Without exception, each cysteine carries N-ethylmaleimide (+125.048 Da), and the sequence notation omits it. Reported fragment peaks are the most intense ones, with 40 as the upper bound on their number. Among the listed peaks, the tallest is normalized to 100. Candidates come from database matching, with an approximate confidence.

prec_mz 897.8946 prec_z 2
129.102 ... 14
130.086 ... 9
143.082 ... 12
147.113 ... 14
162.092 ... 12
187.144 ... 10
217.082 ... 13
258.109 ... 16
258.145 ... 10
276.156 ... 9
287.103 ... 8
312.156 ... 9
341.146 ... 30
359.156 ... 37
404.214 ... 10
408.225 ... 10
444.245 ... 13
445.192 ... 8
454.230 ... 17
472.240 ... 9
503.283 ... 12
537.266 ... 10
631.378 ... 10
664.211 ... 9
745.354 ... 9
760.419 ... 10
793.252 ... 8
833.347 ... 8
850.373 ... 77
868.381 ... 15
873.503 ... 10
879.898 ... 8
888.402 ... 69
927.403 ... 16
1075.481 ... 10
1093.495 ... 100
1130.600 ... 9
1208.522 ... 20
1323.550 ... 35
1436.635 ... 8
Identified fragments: 1093.495 -> y9; 850.373 -> y6-H2O; 359.156 -> b4; 1323.550 -> y11; 341.146 -> b4-H2O; 1208.522 -> y10; 454.230 -> b5-H2O; 258.109 -> b3; 927.403 -> b10; 868.381 -> y6; 129.102 -> y1-H2O; 147.113 -> y1; 444.245 -> a5; 217.082 -> int(DT); 143.082 -> b2; 408.225 -> y3; 1075.481 -> y9-H2O; 537.266 -> y4; 130.086 -> y1-NH3; 472.240 -> b5; 1436.635 -> y12; 445.192 -> int(DTID)
Interpretation: AADTIDDPGAW(ox)EENFK, probability 75%

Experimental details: Organism of origin: Drosophila melanogaster. Sample details: strain: S2R+; material: cells; genotype: control knockdown (lacZ dsRNA). enzyme=trypsin. Data were collected with HCD fragmentation on Q Exactive Plus.